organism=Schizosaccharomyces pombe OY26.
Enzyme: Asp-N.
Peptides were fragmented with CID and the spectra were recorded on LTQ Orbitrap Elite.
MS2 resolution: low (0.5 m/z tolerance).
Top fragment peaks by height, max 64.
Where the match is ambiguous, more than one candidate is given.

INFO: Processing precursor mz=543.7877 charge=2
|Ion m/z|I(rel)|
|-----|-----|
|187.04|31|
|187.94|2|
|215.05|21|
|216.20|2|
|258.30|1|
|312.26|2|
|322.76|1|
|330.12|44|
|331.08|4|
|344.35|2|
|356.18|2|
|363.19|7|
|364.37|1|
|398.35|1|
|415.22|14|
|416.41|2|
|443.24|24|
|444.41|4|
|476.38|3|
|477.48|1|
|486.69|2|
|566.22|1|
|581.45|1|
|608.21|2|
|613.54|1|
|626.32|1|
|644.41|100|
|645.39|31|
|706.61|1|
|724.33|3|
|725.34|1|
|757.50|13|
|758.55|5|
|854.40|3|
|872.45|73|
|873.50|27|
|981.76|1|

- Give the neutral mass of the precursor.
  The neutral mass is 1085.561 Da, from (m/z − 1.00728) × 2.

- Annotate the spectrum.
  * 187.04 = a2
* 215.05 = b2
* 312.26 = b3-H2O
* 330.12 = b3
* 363.19 = y3
* 364.37 = y3 iso1
* 415.22 = a4
* 443.24 = b4
* 444.41 = b4 iso1
* 476.38 = y4
* 477.48 = y4 iso1
* 644.41 = y6
* 645.39 = y6 iso1
* 724.33 = b7
* 725.34 = b7 iso1
* 757.50 = y7
* 758.55 = y7 iso1
* 854.40 = y8-H2O
* 872.45 = y8
* 873.50 = y8 iso1

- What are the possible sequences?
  {"DVDLPALSEK": "very strong, 99%"}

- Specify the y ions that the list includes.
  y3, y4, y6, y7 and y8.